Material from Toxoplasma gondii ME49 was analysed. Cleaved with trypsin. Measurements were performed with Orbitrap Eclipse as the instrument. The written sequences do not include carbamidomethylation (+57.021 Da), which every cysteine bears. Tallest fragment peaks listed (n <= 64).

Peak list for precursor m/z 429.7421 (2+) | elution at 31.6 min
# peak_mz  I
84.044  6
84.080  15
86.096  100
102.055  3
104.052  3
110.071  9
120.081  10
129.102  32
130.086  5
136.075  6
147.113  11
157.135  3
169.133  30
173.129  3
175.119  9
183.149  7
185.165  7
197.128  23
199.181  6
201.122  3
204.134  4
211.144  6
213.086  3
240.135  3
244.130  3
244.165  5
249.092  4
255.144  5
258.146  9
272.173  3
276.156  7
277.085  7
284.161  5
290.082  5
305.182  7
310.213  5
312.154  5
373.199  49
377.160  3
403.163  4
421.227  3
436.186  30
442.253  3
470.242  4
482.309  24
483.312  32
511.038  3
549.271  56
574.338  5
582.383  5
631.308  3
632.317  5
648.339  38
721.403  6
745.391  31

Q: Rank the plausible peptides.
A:
#1 IPVICEK 98%

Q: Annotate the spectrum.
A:
imm(E-H2O)	84.044
imm(K-NH3)	84.080
imm(L/I)	86.096
imm(E)	102.055
y1-H2O	129.102
y1-NH3	130.086
y1	147.113
int. PV-CO	169.133
a2	183.149
int. PV	197.128
b2	211.144
y2-H2O	258.146
y2	276.156
int. CE	290.082
b3	310.213
y6²⁺	373.199
int. ICE	403.163
precursor-NH3²⁺	421.227
y3	436.186
int. PVIC	470.242
y4	549.271
y5-NH3	631.308
y5	648.339
y6	745.391

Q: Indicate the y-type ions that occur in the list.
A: y1, y2, y3, y4, y5 and y6.